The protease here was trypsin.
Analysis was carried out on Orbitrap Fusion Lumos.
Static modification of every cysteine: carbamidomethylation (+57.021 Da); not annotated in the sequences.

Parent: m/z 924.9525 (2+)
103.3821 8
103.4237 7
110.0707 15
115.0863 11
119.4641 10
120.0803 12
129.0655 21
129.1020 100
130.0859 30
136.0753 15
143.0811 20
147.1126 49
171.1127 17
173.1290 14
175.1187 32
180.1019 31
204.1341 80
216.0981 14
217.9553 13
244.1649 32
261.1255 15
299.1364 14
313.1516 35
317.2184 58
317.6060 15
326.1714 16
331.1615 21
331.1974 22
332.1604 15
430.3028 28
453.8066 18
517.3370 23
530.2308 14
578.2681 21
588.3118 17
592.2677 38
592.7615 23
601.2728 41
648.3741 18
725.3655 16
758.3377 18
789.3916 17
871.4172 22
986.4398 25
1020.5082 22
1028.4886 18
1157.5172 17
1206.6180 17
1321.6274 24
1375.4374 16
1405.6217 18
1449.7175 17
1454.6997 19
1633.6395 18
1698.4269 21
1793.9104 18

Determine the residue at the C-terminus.
Lysine, written K.

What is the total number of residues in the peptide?
It contains 18 residues.

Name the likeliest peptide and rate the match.
AAEGAKDDLDNTMSLLGK
Probability: 0.99

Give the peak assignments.
147.1126 → y1
204.1341 → y2
317.2184 → y3
430.3028 → y4
517.3370 → y5
648.3741 → y6
1321.6274 → y12
1449.7175 → y13
725.3655 → y13^2
789.3916 → y15^2
143.0811 → b2
758.3377 → b8
871.4172 → b9
986.4398 → b10
601.2728 → b12^2
129.1020 → y1-H2O
130.0859 → y1-NH3
592.2677 → b12-H2O^2
592.7615 → b12-NH3^2
115.0863 → a2
129.0655 → GA internal
171.1127 → LG internal
216.0981 → NT internal

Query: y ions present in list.
y1, y2, y3, y4, y5, y6, y12, y13 and y15.

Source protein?
Uncharacterized protein (CUB97_05670, A0A2M8M971), residues 848 to 865; number of other genes with the same peptide: 2.